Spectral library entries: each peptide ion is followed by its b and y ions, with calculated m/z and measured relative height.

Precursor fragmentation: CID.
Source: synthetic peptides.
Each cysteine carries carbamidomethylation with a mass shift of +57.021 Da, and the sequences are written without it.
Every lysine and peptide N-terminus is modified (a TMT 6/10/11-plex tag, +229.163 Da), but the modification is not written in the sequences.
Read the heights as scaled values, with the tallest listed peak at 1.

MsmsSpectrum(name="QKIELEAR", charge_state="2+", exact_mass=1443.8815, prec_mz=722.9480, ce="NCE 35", m_z=np.array([246.156,358.229,365.708,375.199,479.310,488.283,535.852,544.337,600.374,617.325,635.892,715.487,730.409,828.571,957.613,1070.697,1087.667,1199.740,1270.777]), intensity=np.array([0.700,0.150,0.040,0.100,0.140,0.490,0.080,0.130,0.390,0.170,0.230,0.170,0.070,0.060,0.560,0.130,0.150,1.000,0.260]), assignment=["y2","b1","y6²⁺","y3","b4²⁺","y4","b5²⁺","y7²⁺","b6²⁺","y5","b7²⁺","b2","y6","b3","b4","b5","y7","b6","b7"])

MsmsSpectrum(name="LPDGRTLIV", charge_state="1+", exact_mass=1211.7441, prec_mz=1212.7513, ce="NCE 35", m_z=np.array([343.254,555.334,612.355,658.425,768.457,869.504,870.504,982.588,1095.672]), intensity=np.array([0.010,0.090,0.010,1.000,0.050,0.020,0.070,0.070,0.330]), assignment=["b1","b3","b4","y6","b5","b6","y8","b7","b8"])

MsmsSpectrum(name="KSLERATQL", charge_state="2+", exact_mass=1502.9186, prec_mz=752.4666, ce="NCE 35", m_z=np.array([260.160,361.208,415.740,459.256,536.848,572.366,587.428,588.346,622.890,674.460,686.919,717.389,787.544,830.473,916.587,917.505,1143.725,1244.773]), intensity=np.array([0.010,0.010,0.040,0.070,0.290,0.130,0.250,0.320,0.590,0.690,1.000,0.140,0.050,0.040,0.280,0.340,0.020,0.030]), assignment=["y2","y3","y7²⁺","y8²⁺","b5²⁺","b6²⁺","b1","y5","b7²⁺","b2","b8²⁺","y6","b3","y7","b4","y8","b6","b7"])

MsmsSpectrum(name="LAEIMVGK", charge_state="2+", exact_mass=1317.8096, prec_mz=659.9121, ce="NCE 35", m_z=np.array([343.254,376.276,414.291,433.297,488.789,532.366,543.334,663.406,776.490,787.459,886.527,905.533,943.548,976.570]), intensity=np.array([0.520,0.300,0.240,0.710,0.020,0.420,1.000,0.080,0.450,0.420,0.330,0.250,0.100,0.580]), assignment=["b1","y1","b2","y2","y7²⁺","y3","b3","y4","y5","b5","b6","y6","b7","y7"])

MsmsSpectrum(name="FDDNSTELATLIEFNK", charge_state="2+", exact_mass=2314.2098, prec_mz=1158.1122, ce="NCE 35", m_z=np.array([376.276,377.239,490.319,492.266,607.292,637.387,639.387,703.908,721.335,754.432,766.430,808.367,879.514,909.415,992.598,1038.458,1093.646,1164.683,1222.579,1277.767,1323.627,1406.809,1436.711,1507.857,1549.795,1594.889,1678.837,1708.932,1823.959,1825.906,1938.986,1939.949]), intensity=np.array([0.150,0.060,0.230,0.390,1.000,0.460,0.020,0.030,0.190,0.010,0.730,0.170,0.580,0.170,0.400,0.840,0.620,0.160,0.550,0.450,0.270,0.160,0.210,0.140,0.420,0.110,0.290,0.600,0.220,0.080,0.100,0.130]), assignment=["y1","b1","y2","b2","b3","y3","y9²⁺","y10²⁺","b4","y11²⁺","y4","b5","y5","b6","y6","b7","y7","y8","b9","y9","b10","y10","b11","y11","b12","y12","b13","y13","y14","b14","y15","b15"])

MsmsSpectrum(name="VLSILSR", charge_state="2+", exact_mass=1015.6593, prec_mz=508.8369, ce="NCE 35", m_z=np.array([175.119,244.663,262.151,329.239,375.235,442.323,488.319,529.355,575.351,642.439,688.435,755.523,842.555]), intensity=np.array([0.280,0.030,0.050,0.490,0.060,0.280,0.130,0.470,0.350,1.000,1.000,0.960,0.500]), assignment=["y1","y4²⁺","y2","b1","y3","b2","y4","b3","y5","b4","y6","b5","b6"])

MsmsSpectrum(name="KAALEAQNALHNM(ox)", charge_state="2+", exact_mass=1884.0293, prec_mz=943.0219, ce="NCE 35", m_z=np.array([417.155,587.428,642.887,678.406,715.319,729.502,734.948,803.477,842.586,843.378,860.499,914.415,971.629,1042.666,1043.458,1170.725,1284.768,1298.616,1355.805,1468.889]), intensity=np.array([0.130,0.087,0.087,0.261,0.043,0.087,0.522,0.696,0.087,0.043,1.000,0.130,0.174,0.087,0.043,0.087,0.087,0.043,0.217,0.435]), assignment=["y3","b1","b8²⁺","b9²⁺","y6","b3","b10²⁺","b11²⁺","b4","y7","b12²⁺","y8","b5","b6","y9","b7","b8","y12","b9","b10"])

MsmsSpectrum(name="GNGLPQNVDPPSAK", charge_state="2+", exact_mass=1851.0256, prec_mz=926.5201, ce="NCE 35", m_z=np.array([376.276,401.235,447.313,458.256,534.345,571.340,631.398,728.450,796.451,843.477,910.494,1009.563,1124.590,1281.700]), intensity=np.array([0.020,0.010,0.010,0.030,0.030,0.110,0.030,1.000,0.020,0.020,0.020,0.030,0.740,0.060]), assignment=["y1","b2","y2","b3","y3","b4","y4","y5","b6","y6","b7","b8","b9","y10"])

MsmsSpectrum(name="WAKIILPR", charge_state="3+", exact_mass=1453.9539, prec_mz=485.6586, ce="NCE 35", m_z=np.array([175.119,272.172,385.256,416.250,422.776,479.318,498.340,520.363,535.860,592.402,611.424,640.928]), intensity=np.array([0.130,0.090,0.070,0.120,0.290,0.590,0.100,0.240,0.600,1.000,0.070,0.140]), assignment=["y1","y2","y3","b1","b3²⁺","b4²⁺","y4","y7²⁺","b5²⁺","b6²⁺","y5","b7²⁺"])

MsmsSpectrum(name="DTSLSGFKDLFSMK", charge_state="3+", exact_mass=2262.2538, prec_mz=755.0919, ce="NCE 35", m_z=np.array([345.197,376.276,446.245,507.316,533.277,594.348,646.361,647.874,663.896,705.387,733.393,737.431,741.417,761.930,765.941,790.414,809.457,835.464,854.501,865.999,878.980,909.515,937.483,944.500,960.039,969.528,1409.768]), intensity=np.array([0.090,0.100,0.030,0.070,0.060,0.150,0.050,0.090,0.060,1.000,0.230,0.070,0.160,0.100,0.050,0.030,0.130,0.150,0.330,0.050,0.100,0.120,0.040,0.060,0.220,0.090,0.020]), assignment=["b1","y1","b2","y2","b3","y3","b4","b8²⁺","y7²⁺","b9²⁺","b5","y8²⁺","y4","b10²⁺","y9²⁺","b6","y10²⁺","b11²⁺","y5","y11²⁺","b12²⁺","y12²⁺","b7","b13²⁺","y13²⁺","y6","b9"])

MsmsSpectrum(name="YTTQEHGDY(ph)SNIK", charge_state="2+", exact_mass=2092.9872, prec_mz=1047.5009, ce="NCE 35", m_z=np.array([376.276,393.234,489.360,494.281,595.329,603.403,690.435,723.387,800.864,803.325,851.388,852.430,859.867,933.464,989.489,1105.513,1161.537,1242.572,1371.614,1404.567,1600.721,1605.642,1701.768,1718.726]), intensity=np.array([0.110,0.050,0.050,0.040,0.040,0.020,0.040,0.080,0.010,0.020,0.050,0.250,0.030,0.240,1.000,0.200,0.250,0.160,0.020,0.030,0.030,0.030,0.040,0.060]), assignment=["y1","b1","y2","b2","b3","y3","y4","b4","y11²⁺","b11²⁺","y12²⁺","b5","b12²⁺","y5","b6","y7","b8","y8","y9","b9","y11","b11","y12","b12"])